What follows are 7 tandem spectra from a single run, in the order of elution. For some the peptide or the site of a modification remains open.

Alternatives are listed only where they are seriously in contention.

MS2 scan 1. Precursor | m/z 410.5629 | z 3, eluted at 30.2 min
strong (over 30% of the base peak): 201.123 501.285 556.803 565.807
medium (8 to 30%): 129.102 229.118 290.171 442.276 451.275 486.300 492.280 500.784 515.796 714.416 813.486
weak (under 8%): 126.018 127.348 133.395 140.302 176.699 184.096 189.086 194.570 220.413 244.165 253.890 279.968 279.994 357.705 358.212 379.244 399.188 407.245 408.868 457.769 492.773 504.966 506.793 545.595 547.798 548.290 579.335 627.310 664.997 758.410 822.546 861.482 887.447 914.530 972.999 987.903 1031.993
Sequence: VESTVK(succ)KNPK
Estimated probability: 0.95
Next best: n/a
Mods: succinylation on K6; Source protein: ATP synthase subunit 5, mitochondrial (ATP5, P09457); Taxon: Saccharomyces cerevisiae
Interpreted peaks: y2 (244.165) | y3 (358.212) | y4 (486.300) | y5 (714.416) | y6 (813.486) | y6^2 (407.245) | y7 (914.530) | y7^2 (457.769) | y8^2 (501.285) | y9^2 (565.807) | b2 (229.118) | y1-18 (129.102) | y8-18^2 (492.280) | y8-17^2 (492.773) | y9-18^2 (556.803) | b4-18 (399.188) | a2 (201.123) | int. ST (189.086)

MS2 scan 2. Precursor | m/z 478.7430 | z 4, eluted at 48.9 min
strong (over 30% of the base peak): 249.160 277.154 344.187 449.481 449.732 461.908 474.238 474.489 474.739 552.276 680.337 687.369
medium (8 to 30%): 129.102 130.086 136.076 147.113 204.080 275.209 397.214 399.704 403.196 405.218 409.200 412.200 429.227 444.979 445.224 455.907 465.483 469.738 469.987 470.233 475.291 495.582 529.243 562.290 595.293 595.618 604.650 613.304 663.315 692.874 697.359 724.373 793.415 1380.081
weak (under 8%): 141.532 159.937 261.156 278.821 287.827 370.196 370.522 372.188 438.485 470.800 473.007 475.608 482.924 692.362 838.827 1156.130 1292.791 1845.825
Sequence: K(succ)YHPDINKEPDAEKK
Estimated probability: 0.80
Next best: KYHPDINK(succ)EPDAEKK - 0.10
Source protein: DnaJ homolog 1, mitochondrial (MDJ1, P35191); Taxon: Saccharomyces cerevisiae
Interpreted peaks for the first candidate: y1 (147.113) | y2 (275.209) | y4 (475.291) | y6 (687.369) | y6^2 (344.187) | y12^2 (692.362) | y12^3 (461.908) | b3 (529.243) | b9^2 (613.304) | b9^3 (409.200) | y1-18 (129.102) | y1-17 (130.086) | y7-18^2 (399.704) | prec-18^4 (474.238) | prec-17^4 (474.489) | int. NKE (372.188) | imm Y (136.076) | prec-17^4 M+1 (474.739)

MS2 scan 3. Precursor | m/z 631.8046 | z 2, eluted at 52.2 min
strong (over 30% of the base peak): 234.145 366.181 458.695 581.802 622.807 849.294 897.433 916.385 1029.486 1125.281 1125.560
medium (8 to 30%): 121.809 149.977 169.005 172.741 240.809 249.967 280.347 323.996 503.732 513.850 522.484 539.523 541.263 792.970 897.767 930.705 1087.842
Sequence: HK(succ)DGTNYLSK
Estimated probability: 0.90
Next best: n/a
Mods: succinylation on K2
Interpreted peaks: y2 (234.145) | y8 (897.433) | y9 (1125.560) | b2 (366.181) | b7 (916.385) | b7^2 (458.695) | b8 (1029.486) | prec-18^2 (622.807)

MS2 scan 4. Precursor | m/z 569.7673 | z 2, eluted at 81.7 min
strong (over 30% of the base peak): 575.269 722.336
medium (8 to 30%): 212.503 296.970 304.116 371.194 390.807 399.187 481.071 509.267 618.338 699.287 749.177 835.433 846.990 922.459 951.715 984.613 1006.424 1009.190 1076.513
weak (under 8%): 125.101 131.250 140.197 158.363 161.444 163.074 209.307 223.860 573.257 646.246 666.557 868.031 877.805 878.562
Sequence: ESSLFPEDSK
Estimated probability: 0.90
Next best: n/a
Mods: none; Source protein: Autophagy-related protein 33 (ATG33, Q06485); Taxon: Saccharomyces cerevisiae
Interpreted peaks: y5 (575.269) | y6 (722.336) | y7 (835.433) | y8 (922.459) | b3 (304.116) | b4-18 (399.187)

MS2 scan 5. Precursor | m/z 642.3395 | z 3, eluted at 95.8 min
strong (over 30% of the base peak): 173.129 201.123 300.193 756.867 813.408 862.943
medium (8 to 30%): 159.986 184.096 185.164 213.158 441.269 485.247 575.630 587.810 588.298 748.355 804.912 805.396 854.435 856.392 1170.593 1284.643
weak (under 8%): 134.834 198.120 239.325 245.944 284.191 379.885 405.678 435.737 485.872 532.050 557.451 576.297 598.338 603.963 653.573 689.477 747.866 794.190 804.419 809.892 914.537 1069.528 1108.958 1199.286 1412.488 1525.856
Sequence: SIVIK(succ)NTDENLINHSK
Estimated probability: 0.99
Next best: n/a
Mods: succinylation on K5; Source protein: NifU-like protein, mitochondrial (NFU1, P32860); Taxon: Saccharomyces cerevisiae
Interpreted peaks: y4 (485.247) | y5 (598.338) | y9 (1069.528) | y10 (1170.593) | y12^2 (756.867) | y13^2 (813.408) | y14^2 (862.943) | y14^3 (575.630) | b2 (201.123) | b3 (300.193) | y12-18^2 (747.866) | y12-17^2 (748.355) | y13-18^2 (804.419) | y14-17^2 (854.435) | a2 (173.129) | int. IV-28 (185.164) | int. IV (213.158) | int. VIK(succ) (441.269)

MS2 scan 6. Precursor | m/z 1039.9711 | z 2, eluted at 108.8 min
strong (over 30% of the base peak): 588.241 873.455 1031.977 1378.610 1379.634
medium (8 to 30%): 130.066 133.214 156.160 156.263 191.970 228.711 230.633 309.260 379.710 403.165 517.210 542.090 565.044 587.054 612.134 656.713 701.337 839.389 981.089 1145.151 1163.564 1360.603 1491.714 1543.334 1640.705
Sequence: (pyro)-QYQNALSESSDPYDTHLK
Estimated probability: 0.90
Next best: n/a
Mods: cyclisation to pyroglutamate on the N-terminus; Source protein: Small ribosomal subunit protein mS27 (MRP13, P12686); Taxon: Saccharomyces cerevisiae
Interpreted peaks: y7 (873.455) | y13 (1491.714) | b3 (403.165) | b4 (517.210) | b6 (701.337)

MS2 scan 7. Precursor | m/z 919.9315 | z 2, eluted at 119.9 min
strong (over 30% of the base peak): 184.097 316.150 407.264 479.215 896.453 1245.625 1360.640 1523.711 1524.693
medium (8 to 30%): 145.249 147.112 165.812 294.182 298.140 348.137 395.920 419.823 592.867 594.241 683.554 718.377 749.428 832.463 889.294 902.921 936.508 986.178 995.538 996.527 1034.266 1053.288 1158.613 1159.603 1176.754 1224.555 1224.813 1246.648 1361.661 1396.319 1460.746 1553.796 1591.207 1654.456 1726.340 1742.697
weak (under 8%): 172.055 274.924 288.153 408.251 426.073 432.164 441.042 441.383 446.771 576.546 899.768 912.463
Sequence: SK(succ)YDSYVM(ox)ENVLFK
Estimated probability: 0.99
Next best: n/a
Mods: succinylation on K2 and oxidation on M8; Source protein: Probable 2-methylcitrate dehydratase (PDH1, Q12428); Taxon: Saccharomyces cerevisiae
Interpreted peaks: y1 (147.112) | y2 (294.182) | y3 (407.264) | y6 (749.428) | y7 (896.453) | y8 (995.538) | y10 (1245.625) | y11 (1360.640) | y12 (1523.711) | b2 (316.150) | b3 (479.215) | b4 (594.241) | y7-64 (832.463) | b2-18 (298.140) | a2 (288.153)

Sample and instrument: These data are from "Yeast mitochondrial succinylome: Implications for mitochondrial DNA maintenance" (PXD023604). The sample comes from Saccharomyces cerevisiae. The study maps lysine succinylation of proteins in purified mitochondria of Saccharomyces cerevisiae. Mitoplasts from wild type and an LSC1 deletion strain (succinyl-CoA ligase subunit) were analysed in biological triplicates, with anti-succinyllysine enrichment and a protein background aliquot. The sample: material: mitochondria (mitoplasts); genotype: wild type; extract: anti-succinyllysine enrichment. Proteolysis: trypsin. The spectra come from LTQ Orbitrap Elite, and fragmentation was by HCD.